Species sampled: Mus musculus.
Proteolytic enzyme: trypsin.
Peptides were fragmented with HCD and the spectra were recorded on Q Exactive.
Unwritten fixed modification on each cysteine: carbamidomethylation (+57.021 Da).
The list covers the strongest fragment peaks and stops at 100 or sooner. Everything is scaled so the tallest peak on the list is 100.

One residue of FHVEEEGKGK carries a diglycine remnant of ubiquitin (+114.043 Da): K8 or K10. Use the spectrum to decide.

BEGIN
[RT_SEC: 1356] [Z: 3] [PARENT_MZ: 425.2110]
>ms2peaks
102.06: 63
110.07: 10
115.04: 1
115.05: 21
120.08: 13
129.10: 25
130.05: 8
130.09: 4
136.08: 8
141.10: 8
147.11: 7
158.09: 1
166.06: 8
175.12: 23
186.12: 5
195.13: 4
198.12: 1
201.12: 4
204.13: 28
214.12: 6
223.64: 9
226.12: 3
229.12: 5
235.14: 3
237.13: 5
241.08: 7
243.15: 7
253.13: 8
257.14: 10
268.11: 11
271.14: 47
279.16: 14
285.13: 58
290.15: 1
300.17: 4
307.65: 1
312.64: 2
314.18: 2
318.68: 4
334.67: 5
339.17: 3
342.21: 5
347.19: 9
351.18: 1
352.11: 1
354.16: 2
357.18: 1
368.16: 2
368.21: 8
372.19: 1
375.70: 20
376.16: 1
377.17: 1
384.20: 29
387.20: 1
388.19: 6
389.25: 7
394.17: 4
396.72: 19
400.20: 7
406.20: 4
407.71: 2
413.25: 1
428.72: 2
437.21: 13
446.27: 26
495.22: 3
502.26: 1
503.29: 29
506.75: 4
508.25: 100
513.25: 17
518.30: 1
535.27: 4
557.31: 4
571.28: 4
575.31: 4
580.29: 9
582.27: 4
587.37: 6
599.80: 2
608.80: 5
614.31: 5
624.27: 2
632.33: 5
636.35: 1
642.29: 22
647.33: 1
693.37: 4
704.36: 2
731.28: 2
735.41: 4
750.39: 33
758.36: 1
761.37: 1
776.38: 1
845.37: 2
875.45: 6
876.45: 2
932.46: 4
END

The modification lies on K8, hence FHVEEEGK(gg)GK. Fits K8, not K10: y1 at 147.11 and y2 at 204.13.

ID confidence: secure
Identified fragments:
m/z 102.06: imm. E
m/z 110.07: imm. H
m/z 120.08: imm. F
m/z 129.10: y1-H2O
m/z 130.09: y1-NH3
m/z 147.11: y1
m/z 186.12: y2-H2O
m/z 204.13: y2
m/z 223.64: y3++
m/z 257.14: a2
m/z 285.13: b2
m/z 312.64: b5-H2O++
m/z 372.19: y6-H2O++
m/z 377.17: b6-H2O++
m/z 384.20: b3
m/z 446.27: y3
m/z 495.22: int HVEE
m/z 503.29: y4
m/z 513.25: b4
m/z 624.27: b5-H2O
m/z 632.33: y5
m/z 642.29: b5